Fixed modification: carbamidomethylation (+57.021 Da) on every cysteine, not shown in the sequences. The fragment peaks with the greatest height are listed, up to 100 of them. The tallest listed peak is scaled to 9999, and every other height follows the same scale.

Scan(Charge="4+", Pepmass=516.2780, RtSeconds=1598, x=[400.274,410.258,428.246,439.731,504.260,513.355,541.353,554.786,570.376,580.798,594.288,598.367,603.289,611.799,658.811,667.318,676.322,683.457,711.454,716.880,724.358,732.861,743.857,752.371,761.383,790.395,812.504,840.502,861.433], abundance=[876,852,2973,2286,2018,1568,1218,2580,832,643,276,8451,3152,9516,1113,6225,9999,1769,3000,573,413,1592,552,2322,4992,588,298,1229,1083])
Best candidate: RLASIGLENTEANRQAYR
Assignment confidence: high, 90%
Elemental formula: C86H144N30O29; Mass error: +5.5 ppm; Share of listed intensity explained: 90%; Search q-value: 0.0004; Neutral mass: 2061.083 Da; Residues whose order the peaks leave open: R1-A3, S4-I5, A12-R18
Annotated peaks:
- 676.32: y11++
- 611.80: y10++
- 598.37: b6+
- 667.32: y11-H2O++
- 761.38: y13++
- 603.29: y10-NH3++
- 711.45: b7+
- 554.79: y9++
- 752.37: y13-H2O++
- 439.73: y7++
- 504.26: y8++
- 683.46: a7+
- 732.86: y12++
- 513.36: a5+
- 840.50: b8+
- 541.35: b5+
- 861.43: y15++
- 410.26: b4-H2O+
- 570.38: a6+
- 790.40: y6-NH3+
- 724.36: y12-NH3++
- 812.50: a8+

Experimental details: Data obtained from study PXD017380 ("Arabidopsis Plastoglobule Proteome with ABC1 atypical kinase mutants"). Sample: Arabidopsis thaliana. Recorded for this sample: strain: Col-0; time: 2.5 weeks growth; medium: soil, 16 hour photoperiod. The digestion used trypsin. The spectra were recorded on Q Exactive.